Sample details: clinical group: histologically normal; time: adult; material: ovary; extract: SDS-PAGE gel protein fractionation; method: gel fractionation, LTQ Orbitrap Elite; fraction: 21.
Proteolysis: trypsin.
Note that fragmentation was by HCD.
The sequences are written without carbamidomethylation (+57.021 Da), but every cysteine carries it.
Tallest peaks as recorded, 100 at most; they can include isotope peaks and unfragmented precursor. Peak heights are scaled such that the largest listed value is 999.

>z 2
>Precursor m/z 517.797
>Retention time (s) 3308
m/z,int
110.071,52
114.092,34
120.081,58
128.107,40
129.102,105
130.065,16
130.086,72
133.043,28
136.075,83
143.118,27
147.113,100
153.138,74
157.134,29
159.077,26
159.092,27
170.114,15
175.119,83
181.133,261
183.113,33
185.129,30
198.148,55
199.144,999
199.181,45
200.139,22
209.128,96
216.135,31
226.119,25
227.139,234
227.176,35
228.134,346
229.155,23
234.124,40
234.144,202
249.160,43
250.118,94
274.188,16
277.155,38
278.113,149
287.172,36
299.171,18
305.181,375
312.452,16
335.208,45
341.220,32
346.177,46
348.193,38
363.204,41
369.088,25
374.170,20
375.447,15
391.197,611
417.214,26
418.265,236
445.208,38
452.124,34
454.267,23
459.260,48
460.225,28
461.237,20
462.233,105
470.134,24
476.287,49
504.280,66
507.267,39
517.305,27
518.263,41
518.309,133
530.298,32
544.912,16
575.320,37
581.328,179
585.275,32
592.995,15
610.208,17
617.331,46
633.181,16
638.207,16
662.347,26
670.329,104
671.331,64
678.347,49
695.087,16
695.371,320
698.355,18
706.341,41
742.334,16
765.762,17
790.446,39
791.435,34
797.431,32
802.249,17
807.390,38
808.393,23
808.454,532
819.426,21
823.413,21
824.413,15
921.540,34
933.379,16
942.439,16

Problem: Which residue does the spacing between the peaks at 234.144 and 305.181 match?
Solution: That is a gap of 71.037, so it matches alanine (A) (residue mass 71.037).

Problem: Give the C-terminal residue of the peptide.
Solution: Lysine, i.e. K.

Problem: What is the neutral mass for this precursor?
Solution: With 1.00728 as the proton mass, (m/z − 1.00728) × 2 = 1033.579 Da.

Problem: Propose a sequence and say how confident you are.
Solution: [+42.0106]-AILNYIASK (confidence 99%)

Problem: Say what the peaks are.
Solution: y1 (147.113); y2 (234.144); y3 (305.181); y4 (418.265); y5 (581.328); y6 (695.371); y6^2+ (348.193); y7 (808.454); y8 (921.540); b2 (227.139); b4 (454.267); b5 (617.331); y1-H2O (129.102); y1-NH3 (130.086); y2-H2O (216.135); y3-H2O (287.172); y6-NH3 (678.347); y7-H2O (790.446); y7-NH3 (791.435); b2-H2O (209.128); a2 (199.144); internal IA-CO (157.134); internal AS (159.077); internal IA (185.129); internal IL-CO (199.181); internal LN-CO (200.139); internal IL (227.176); internal LN (228.134); internal YI-CO (249.160); internal NY-CO (250.118); internal YI (277.155); internal NY (278.113); internal ILN (341.220); internal LNY (391.197); internal NYIA (462.233); internal ILNY (504.280); immonium Y (136.075)

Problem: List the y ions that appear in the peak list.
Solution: y1, y2, y3, y4, y5, y6, y7 and y8.

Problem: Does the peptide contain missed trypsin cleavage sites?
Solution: No missed cleavages.

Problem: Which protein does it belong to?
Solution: Glutathione S-transferase A1 (GSTA1, P08263), residues 70 to 78; number of other genes with the same peptide: 3.

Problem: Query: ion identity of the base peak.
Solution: The ion a2 gives the peak at m/z 199.144; it corresponds to the first 2 residues (AI), charge 1+, minus CO.